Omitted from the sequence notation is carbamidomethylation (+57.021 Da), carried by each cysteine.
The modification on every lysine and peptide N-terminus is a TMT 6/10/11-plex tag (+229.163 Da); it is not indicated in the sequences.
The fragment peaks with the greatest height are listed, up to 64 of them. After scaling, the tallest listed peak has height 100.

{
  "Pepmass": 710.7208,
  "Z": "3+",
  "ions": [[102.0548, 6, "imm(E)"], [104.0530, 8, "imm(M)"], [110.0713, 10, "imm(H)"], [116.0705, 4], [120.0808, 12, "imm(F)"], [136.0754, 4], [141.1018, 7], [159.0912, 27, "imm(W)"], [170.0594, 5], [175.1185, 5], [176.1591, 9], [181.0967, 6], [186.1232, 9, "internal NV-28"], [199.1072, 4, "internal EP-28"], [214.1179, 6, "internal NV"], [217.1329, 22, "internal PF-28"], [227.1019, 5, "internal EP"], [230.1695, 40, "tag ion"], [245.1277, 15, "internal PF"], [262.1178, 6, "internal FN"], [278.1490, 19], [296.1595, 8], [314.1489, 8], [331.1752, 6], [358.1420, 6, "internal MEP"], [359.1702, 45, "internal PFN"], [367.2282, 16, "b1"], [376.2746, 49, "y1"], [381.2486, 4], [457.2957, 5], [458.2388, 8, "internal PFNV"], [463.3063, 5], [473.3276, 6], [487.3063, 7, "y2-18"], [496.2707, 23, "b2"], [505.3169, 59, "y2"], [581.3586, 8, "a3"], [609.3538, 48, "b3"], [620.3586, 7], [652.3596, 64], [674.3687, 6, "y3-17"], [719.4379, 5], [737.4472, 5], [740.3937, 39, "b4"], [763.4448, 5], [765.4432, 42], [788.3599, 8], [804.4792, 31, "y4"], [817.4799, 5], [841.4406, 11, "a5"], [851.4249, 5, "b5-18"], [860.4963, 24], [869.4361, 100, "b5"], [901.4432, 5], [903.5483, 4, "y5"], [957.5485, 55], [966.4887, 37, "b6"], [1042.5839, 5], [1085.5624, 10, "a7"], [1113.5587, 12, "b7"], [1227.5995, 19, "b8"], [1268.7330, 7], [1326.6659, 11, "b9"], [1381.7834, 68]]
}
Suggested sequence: HELMEPFNVLWEK (99%)
Cleavages seen: 11 of 12
Protein match: Peptidase M24 domain-containing protein (NEMVEDRAFT_v1g171629, A7SKM1)
Observed mass: 2129.141 Da

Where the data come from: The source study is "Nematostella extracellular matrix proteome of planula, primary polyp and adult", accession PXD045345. Sample species: Nematostella vectensis. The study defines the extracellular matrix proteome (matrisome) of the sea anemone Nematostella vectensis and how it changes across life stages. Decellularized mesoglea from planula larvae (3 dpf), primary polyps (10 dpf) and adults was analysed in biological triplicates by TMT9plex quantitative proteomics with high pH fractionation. The sample: material: decellularized mesoglea (extracellular matrix). Digestion: trypsin. Measured on Q Exactive.